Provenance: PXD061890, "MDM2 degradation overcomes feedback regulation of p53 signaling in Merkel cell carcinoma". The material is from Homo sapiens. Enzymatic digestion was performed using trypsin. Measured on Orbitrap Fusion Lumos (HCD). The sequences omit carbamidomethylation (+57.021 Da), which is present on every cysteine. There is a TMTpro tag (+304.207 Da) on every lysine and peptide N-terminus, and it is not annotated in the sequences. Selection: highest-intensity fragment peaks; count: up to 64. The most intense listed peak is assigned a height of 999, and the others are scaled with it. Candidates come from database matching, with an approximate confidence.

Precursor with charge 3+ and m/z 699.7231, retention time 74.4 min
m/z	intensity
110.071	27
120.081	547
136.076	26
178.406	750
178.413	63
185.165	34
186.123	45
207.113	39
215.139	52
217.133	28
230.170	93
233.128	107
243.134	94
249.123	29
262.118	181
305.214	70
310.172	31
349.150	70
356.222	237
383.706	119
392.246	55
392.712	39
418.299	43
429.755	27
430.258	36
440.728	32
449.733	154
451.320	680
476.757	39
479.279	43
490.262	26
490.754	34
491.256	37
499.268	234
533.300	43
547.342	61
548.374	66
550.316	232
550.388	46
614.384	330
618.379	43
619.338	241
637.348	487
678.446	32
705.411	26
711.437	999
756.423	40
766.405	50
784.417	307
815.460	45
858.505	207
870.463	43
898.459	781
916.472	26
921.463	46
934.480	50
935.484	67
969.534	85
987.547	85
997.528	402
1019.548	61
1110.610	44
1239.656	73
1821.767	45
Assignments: y1 +K 451.320, y2 +Y 614.384, y3 +P 711.437, y3 2+ 356.222, y4 +F 858.505, y4 2+ 429.755, y5 +E 987.547, b1 +S 392.246, b2 +S 479.279, b3 +A 550.316, b4 +S 637.348, b5 +F 784.417, b6 +N 898.459, b7 +V 997.528, b8 +I 1110.610, b9 +E 1239.656, y5-H2O 969.534, b4-H2O 619.338, b5-H2O 766.405, a5 756.423, a6 870.463, internal IE-CO 215.139, internal IE 243.134, internal FN 262.118, internal SFN 349.150, imm. F 120.081, imm. Y 136.076, intact tag 305.214
Potential peptides: {"SSASFNVIEFPYK": "very high"}
Elemental formula: C86[13C]14H151N17[15N]4O27; Monoisotopic mass: 2096.1439 Da; Error: +1.7 ppm; Cleavages seen: 12 of 12; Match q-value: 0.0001; Protein match: Integrin alpha-V (ITGAV, P06756); Order not shown by the fragments: none
Looks chimeric with: LEASDGGLDSAELAAELGM[+15.9949]EHQAVVGAVK, 5+, precursor 699.17. Ions: b2 547.342, y2 550.388, b3 618.379, y4 678.446, b4 705.411, b7 934.480